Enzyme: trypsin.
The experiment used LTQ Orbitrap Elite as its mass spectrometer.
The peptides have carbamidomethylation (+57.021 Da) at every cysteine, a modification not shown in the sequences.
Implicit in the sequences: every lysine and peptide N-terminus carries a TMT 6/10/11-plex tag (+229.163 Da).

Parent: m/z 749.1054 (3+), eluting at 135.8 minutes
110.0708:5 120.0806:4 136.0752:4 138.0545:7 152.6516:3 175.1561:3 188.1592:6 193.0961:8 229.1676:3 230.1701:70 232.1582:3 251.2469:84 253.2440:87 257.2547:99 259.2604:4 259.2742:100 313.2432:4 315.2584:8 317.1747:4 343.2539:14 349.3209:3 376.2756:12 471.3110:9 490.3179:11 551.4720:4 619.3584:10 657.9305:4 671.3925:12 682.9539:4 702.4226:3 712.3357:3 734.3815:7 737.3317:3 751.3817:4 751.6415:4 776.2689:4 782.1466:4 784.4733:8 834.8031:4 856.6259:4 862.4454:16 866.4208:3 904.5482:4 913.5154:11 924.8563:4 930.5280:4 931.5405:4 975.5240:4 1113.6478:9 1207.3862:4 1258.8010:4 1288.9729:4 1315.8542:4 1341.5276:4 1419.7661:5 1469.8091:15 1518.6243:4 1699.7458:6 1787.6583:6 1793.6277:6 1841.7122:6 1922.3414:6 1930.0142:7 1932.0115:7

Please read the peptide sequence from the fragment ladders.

The precursor ion (m/z 749.1054, charge 3+) has a neutral mass of 2244.294 Da.

y series, C-terminal end first, starting from the mass of water plus a proton (19.018):
y1 376.2756: +357.2578 = K(+229.16)
y2 490.3179: +114.0423 = N
y3 619.3584: +129.0405 = E
y4 734.3815: +115.0231 = D
y5 862.4454: +128.0639 = Q
y6 975.5240: +113.0786 = L/I
The whole peptide (MH+) lies 1269.78 above the last y ion, matching a gap, left open

The b ions, taken from the N-terminus, build up from a proton (1.007):
b1 343.2539: +342.2466 = L/I with the terminal +229.16
b2 471.3110: +128.0571 = Q
b4 671.3925: +200.0815 = maybe A + E; order not shown
b5 784.4733: +113.0808 = L/I
b6 913.5154: +129.0421 = E

The complement of y 975.5240 lies 357.27 from b 913.5154: K(+229.16)

These singly charged ions give only part of the sequence: LQ[200.0815]LEKLQDENK. Read L as L or I.

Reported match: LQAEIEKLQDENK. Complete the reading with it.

Gap 200.0815 -> AE (200.080)
Peptide mass: 2244.293 Da (calculated).

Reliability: very high
Peak assignments:
tag ion: 230.17
a1: 315.26
b1: 343.25
y1: 376.28
b2: 471.31
y2: 490.32
y3: 619.36
b4: 671.39
y4: 734.38
b5: 784.47
y5: 862.45
b6: 913.52
y6: 975.52